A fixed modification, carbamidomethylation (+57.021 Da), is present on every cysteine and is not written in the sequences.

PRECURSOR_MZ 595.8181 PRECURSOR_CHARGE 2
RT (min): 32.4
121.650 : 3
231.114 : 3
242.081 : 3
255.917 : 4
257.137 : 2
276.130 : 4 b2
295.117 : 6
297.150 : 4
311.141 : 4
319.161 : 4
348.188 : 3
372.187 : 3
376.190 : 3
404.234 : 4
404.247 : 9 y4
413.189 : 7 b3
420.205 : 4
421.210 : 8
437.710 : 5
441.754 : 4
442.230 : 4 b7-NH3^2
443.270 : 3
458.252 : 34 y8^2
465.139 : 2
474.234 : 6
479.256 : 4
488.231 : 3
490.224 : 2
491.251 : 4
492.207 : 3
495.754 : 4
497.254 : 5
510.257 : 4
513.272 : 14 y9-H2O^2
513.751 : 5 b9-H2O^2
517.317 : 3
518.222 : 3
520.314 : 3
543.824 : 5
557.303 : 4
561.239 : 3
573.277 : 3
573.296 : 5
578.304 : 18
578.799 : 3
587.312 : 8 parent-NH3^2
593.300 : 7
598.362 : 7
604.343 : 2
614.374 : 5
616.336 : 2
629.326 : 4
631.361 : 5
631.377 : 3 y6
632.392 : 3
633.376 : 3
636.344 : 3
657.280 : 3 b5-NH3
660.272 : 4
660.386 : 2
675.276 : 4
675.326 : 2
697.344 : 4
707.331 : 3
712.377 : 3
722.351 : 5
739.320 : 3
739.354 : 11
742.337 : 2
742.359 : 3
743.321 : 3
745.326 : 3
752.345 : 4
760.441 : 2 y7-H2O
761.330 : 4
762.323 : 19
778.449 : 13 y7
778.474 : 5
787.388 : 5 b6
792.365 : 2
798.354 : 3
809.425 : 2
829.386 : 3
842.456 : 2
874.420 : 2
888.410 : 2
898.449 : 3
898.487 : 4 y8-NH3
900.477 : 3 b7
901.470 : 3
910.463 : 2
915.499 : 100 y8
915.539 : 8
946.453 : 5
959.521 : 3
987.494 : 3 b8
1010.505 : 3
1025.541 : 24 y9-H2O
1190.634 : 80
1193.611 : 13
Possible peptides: {"FQHFNLLSGK": 0.95}
Modifications: none; Formula: C56H83N15O14; Monoisotopic mass: 1189.6244 Da; Precursor mass error: -2.3 ppm; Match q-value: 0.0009; Species: Caulobacter vibrioides; Specificity: one end was not made by the enzyme

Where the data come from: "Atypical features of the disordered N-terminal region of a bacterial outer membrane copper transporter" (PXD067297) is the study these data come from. The sample was prepared from Caulobacter vibrioides NA1000. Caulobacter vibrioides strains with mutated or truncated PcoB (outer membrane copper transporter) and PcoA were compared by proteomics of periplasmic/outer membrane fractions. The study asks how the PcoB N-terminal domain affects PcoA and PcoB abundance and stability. Experimental condition: strain: NA1000; medium: PYE. Proteolysis was carried out with trypsin. The mass spectrometer used for acquisition was timsTOF Pro.